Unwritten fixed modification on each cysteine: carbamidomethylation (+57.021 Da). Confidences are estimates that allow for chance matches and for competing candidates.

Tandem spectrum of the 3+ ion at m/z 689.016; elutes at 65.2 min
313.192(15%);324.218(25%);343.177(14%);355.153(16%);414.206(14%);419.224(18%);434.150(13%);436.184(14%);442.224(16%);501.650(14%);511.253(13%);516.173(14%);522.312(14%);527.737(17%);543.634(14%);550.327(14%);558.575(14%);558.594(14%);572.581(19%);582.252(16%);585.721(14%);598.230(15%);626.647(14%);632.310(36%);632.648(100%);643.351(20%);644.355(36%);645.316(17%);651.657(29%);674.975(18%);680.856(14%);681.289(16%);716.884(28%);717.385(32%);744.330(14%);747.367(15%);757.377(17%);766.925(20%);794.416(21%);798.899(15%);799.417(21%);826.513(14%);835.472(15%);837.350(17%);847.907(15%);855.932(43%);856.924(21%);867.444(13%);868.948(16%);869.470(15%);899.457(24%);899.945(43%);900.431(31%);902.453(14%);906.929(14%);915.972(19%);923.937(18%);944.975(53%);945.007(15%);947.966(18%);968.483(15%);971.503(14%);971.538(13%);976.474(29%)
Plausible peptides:
1. LGPSDYFGEIALLM(ox)NRPR [high, 90%]
Chemical formula: C92H145N25O27S
Explained intensity: 18%
Peaks accounted for: 855.932 is y14++ | 717.385 is y12++ M+1 | 976.474 is y17++ | 716.884 is y12++ | 899.457 is y15++ | 643.351 is y11++ | 915.972 is y16-CH4SO++ | 947.966 is y16++ | 550.327 is y9++ | 867.444 is y15-CH4SO++

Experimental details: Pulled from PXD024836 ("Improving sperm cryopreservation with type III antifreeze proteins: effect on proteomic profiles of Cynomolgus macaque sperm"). Sample conditions: organism: Macaca fascicularis; material: sperm. Digested with trypsin. Measured on timsTOF Pro.